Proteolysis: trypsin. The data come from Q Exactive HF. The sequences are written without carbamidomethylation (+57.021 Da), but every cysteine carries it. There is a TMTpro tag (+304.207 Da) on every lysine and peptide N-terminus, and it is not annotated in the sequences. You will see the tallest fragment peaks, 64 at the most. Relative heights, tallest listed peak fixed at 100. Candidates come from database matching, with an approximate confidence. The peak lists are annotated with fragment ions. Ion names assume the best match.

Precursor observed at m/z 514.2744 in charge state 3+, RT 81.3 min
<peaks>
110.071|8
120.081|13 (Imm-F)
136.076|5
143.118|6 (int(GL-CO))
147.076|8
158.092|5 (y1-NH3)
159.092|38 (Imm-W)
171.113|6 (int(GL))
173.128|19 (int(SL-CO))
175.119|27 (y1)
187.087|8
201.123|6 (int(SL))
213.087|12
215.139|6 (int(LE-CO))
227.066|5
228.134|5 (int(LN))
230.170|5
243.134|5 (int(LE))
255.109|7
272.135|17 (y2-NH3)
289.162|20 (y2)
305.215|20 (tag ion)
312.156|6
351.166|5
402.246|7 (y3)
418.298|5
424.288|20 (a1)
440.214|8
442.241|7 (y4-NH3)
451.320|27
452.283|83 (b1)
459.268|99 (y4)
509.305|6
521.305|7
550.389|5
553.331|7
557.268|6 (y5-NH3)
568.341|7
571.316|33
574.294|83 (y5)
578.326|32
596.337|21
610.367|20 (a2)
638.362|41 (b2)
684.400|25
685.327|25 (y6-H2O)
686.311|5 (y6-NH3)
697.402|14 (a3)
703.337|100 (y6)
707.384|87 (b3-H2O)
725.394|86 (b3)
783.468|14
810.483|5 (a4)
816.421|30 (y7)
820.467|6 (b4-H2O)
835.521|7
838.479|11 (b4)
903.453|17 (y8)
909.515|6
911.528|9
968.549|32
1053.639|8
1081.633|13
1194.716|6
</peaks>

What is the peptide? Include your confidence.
{"FWSLEDGLNR": "99%"}

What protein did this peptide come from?
Tudor-interacting repair regulator protein (Nudt16l1, A0A8I6A320), residues 83 to 92; it is shared, with other genes numbering 1.

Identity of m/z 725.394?
m/z: 725.394 | Ion: b3 | Description: the first 3 residues (FWS), charge 1+